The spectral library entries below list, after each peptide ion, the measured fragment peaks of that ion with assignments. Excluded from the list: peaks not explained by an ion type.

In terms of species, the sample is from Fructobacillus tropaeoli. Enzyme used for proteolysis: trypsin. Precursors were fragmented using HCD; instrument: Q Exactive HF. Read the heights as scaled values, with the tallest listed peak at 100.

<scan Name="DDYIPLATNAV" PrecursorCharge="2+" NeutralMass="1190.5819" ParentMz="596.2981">
<moz>70.066 72.081 74.061 86.097 87.056 118.086 136.076 157.133 173.092 183.149 185.129 186.088 189.124 203.066 211.144 216.098 231.061 282.181 287.135 358.173 366.131 394.124 497.273 568.309 685.388</moz>
<relInt>11 27 6 36 5 8 100 3 2 8 3 3 4 3 11 5 13 9 5 3 4 21 2 4 4</relInt>
<ion>"immonium P" "immonium V" "immonium T" "immonium L/I" "immonium N" "y1" "immonium Y" "internal LA-CO" "internal AT" "internal IP-CO" "internal LA" "internal NA" "y2" "a2" "internal IP" "internal TN" "b2" "internal PLA" "internal ATN" "internal ATNA" "a3" "b3" "internal PLATN" "internal PLATNA" "y7"</ion>
</scan>
Probability correct: 98%

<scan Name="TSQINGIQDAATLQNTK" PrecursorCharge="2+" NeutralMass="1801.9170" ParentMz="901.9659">
<moz>74.061 84.045 84.081 86.097 101.071 129.102 147.113 171.077 189.087 214.156 216.099 228.134 242.150 248.162 285.155 299.135 317.146 345.178 356.195 362.203 402.234 412.220 430.231 472.250 473.237 490.260 584.269 601.293 603.344 704.392 775.436</moz>
<relInt>6 20 4 12 100 5 5 5 5 7 8 3 6 6 9 17 23 3 3 12 6 3 9 4 5 10 5 3 7 5 2</relInt>
<ion>"a1" "immonium Q-NH3" "immonium K-NH3" "immonium L/I" "immonium Q" "y1-H2O" "y1" "b2-H2O" "b2" "internal QI-CO" "internal SQ" "internal IN" "internal QI" "y2" "internal ING" "b3-H2O" "b3" "y3-NH3" "internal QIN" "y3" "a4" "b4-H2O" "b4" "y4-H2O" "y4-NH3" "y4" "b6-NH3" "b6" "y5" "y6" "y7"</ion>
</scan>
Probability correct: 99%

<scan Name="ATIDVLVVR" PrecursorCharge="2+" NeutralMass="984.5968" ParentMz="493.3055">
<moz>72.081 74.061 86.097 88.040 145.097 155.081 158.092 173.092 175.119 187.144 201.124 215.139 229.118 268.165 274.188 328.187 373.255 486.339 585.407 700.434 813.519</moz>
<relInt>15 3 100 3 12 3 3 12 10 9 3 3 5 4 3 3 6 12 10 14 4</relInt>
<ion>"immonium V" "immonium T" "immonium L/I" "immonium D" "a2" "b2-H2O" "y1-NH3" "b2" "y1" "internal TI-CO" "internal ID-CO" "internal TI" "internal ID" "b3-H2O" "y2" "internal IDV" "y3" "y4" "y5" "y6" "y7"</ion>
</scan>
Probability correct: 99%

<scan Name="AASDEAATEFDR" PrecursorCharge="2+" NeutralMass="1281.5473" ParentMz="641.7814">
<moz>60.045 74.061 84.045 102.056 115.087 143.082 159.077 175.072 175.119 201.087 203.067 217.082 230.114 245.077 274.102 290.146 314.098 316.115 327.127 332.108 345.139 403.146 437.214 456.169 474.185 566.257 667.304 738.341 809.378</moz>
<relInt>10 36 10 18 86 100 10 11 45 11 38 10 16 15 10 11 9 15 12 22 11 18 24 10 9 16 31 32 15</relInt>
<ion>"immonium S" "immonium T" "immonium E-H2O" "immonium E" "a2" "b2" "internal AS" "internal SD-CO" "y1" "internal EA" "internal SD" "internal DE-CO" "b3" "internal DE" "internal ASD" "y2" "internal SDE-H2O" "internal DEA" "b4-H2O" "internal SDE" "b4" "internal ASDE" "y3" "b5-H2O" "b5" "y4" "y5" "y6" "y7"</ion>
</scan>
Probability correct: 99%